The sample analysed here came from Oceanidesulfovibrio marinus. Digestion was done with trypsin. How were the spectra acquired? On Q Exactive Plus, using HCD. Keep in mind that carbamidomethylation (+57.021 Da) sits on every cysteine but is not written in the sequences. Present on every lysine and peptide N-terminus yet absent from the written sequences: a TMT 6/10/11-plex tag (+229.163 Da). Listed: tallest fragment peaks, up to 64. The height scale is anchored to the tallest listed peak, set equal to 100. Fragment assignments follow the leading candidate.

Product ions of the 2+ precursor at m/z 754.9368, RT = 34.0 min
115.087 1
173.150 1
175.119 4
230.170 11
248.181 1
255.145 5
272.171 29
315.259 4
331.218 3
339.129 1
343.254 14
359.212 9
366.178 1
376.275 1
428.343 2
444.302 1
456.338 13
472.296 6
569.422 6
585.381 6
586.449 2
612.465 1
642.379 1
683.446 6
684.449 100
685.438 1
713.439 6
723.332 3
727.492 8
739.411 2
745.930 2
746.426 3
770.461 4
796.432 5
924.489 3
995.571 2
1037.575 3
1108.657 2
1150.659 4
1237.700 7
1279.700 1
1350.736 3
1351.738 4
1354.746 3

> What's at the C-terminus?
Arginine [R].

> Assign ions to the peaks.
175.119 is y1, 272.171 is y2, 739.411 is y6, 796.432 is y7, 924.489 is y8, 1037.575 is y9, 1150.659 is y10, 359.212 is b1, 472.296 is b2, 585.381 is b3, 713.439 is b4, 770.461 is b5, 995.571 is b7, 1108.657 is b8, 1237.700 is b9, 255.145 is y2-NH3, 331.218 is a1, 444.302 is a2, 745.930 is parent-H2O^2+, 746.426 is parent-NH3^2+, 230.170 is intact tag

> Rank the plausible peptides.
1. ELLQGPQIEPR 0.99

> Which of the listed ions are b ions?
b1, b2, b3, b4, b5, b7, b8 and b9.

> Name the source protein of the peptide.
Hydantoinase/oxoprolinase family protein (DQK91_07340, A0A6P1ZMB1), residues 405 to 415.